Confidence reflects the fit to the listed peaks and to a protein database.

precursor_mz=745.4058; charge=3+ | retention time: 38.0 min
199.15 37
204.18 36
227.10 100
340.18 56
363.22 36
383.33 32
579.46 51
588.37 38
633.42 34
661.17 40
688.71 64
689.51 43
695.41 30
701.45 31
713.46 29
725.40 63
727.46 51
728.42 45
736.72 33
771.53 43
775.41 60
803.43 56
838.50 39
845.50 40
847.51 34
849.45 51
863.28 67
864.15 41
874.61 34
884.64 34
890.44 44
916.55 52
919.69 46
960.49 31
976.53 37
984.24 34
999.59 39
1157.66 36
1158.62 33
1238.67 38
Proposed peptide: AVPEITANSLDATLIHEAAIGK
Est. probability: 90%
Mods: none
Elemental formula: C98H164N26O33
Monoisotopic mass: 2233.1954 Da
Mass error: +0.1 ppm
Explained intensity: 21%
Backbone bonds with an ion: 8 of 21
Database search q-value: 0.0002
Ion assignments: y2 204.18; y6 588.37; y7 725.40; y8 838.50; y17^2 863.28; y18^2 919.69; y19^2 984.24; y12 1238.67

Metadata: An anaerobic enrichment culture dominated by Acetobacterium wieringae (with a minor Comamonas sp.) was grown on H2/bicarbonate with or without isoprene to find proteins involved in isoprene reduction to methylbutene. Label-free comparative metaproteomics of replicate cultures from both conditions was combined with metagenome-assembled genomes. Sample details: organism: enrichment culture (Acetobacterium wieringae and Comamonas sp.); material: cells; medium: H2/bicarbonate minimal medium; treatment: no isoprene; time: 10 days. Proteins were subjected to digestion with trypsin. Instrument: Orbitrap Fusion Lumos; fragmentation: HCD. The fragment scans are low resolution (about ±0.5 m/z).